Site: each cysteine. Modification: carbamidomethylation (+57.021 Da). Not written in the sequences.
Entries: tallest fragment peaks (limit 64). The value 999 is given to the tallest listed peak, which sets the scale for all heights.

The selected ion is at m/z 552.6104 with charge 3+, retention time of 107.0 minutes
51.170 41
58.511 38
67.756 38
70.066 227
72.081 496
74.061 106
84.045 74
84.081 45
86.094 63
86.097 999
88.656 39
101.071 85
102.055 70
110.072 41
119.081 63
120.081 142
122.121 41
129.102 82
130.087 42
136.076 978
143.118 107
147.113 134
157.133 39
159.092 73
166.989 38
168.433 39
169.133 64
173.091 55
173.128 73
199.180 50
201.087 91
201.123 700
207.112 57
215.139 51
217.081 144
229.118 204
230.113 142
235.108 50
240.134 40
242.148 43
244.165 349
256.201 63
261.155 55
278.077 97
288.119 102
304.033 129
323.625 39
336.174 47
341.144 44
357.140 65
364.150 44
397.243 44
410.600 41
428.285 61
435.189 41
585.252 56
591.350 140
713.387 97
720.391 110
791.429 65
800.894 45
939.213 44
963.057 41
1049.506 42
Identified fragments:
  147.113 y1 +K
  74.061 y1++
  244.165 y2 +P
  428.285 y4 +AL
  591.350 y5 +Y
  720.391 y6 +E
  791.429 y7 +A
  229.118 b2 +DL
  129.102 y1-H2O
  130.087 y1-NH3
  585.252 b6-H2O
  201.123 a2
  173.091 internal-EA-CO
  201.087 internal-EA
  207.112 internal-YA-CO
  217.081 internal-SE
  235.108 internal-YA
  288.119 internal-SEA
  364.150 internal-YAE
  435.189 internal-AEYA
  70.066 imm(P)
  72.081 imm(V)
  84.045 imm(E-H2O)
  84.081 imm(K-NH3)
  86.097 imm(L/I)
  102.055 imm(E)
  136.076 imm(Y)
Possible identities: {"DLSEASVYAEYALPK": 0.99}
Molecular formula: C75H114N16O26
Theoretical neutral mass: 1654.8090 Da
Mass error: +0.2 ppm
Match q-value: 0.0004
Protein: 40S ribosomal protein S26 (CNAG_05525, J9VZT6)
Protein positions: 52-66
Species: Cryptococcus neoformans
Neutral mass: 1654.809 Da

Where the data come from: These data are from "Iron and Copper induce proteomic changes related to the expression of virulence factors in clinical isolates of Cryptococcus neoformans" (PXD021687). Sample origin: Cryptococcus neoformans VNI. Sample details: strain: clinical isolate 2807 (VNI); material: cytoplasmic protein extract of yeast cells; medium: minimal medium. Proteolytic enzyme: trypsin. Note that the instrument was Q Exactive HF.